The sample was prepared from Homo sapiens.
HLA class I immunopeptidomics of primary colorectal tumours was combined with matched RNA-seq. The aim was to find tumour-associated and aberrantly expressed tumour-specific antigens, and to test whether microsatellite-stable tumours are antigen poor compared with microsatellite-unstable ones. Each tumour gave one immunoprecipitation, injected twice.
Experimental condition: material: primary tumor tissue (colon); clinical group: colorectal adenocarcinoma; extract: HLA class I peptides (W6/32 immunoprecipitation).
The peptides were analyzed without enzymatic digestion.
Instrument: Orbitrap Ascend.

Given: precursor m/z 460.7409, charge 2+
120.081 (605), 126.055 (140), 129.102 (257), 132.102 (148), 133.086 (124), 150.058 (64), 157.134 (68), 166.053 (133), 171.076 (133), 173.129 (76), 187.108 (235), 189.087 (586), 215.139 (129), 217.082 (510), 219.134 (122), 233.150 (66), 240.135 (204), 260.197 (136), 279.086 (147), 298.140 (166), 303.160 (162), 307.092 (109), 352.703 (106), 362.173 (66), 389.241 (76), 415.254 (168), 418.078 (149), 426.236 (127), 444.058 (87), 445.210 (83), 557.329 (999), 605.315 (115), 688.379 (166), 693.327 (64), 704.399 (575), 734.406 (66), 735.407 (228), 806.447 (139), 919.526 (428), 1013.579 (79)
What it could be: {"SEFPAEKL": "99%"}
Modifications: none; Chemical formula: C42H65N9O14; Share of listed intensity explained: 51%; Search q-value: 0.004; Species: Homo sapiens; Precursor neutral mass: 919.467 Da; Stretches of unproven order: S1-E2, P4-A5
Interpreted peaks:
120.081 605 imm(F)
126.055 140 none
129.102 257 none
132.102 148 y1
133.086 124 none
150.058 64 none
157.134 68 none
166.053 133 none
171.076 133 none
173.129 76 none
187.108 235 none
189.087 586 a2
215.139 129 none
217.082 510 b2
219.134 122 none
233.150 66 none
240.135 204 none
260.197 136 y2
279.086 147 none
298.140 166 int PAE
303.160 162 none
307.092 109 none
352.703 106 y6²⁺
362.173 66 none
389.241 76 y3
415.254 168 none
418.078 149 none
426.236 127 int PAEK
444.058 87 none
445.210 83 int EFPA
557.329 999 y5
605.315 115 none
688.379 166 none
693.327 64 none
704.399 575 y6
734.406 66 none
735.407 228 none
806.447 139 none
919.526 428 none
1013.579 79 none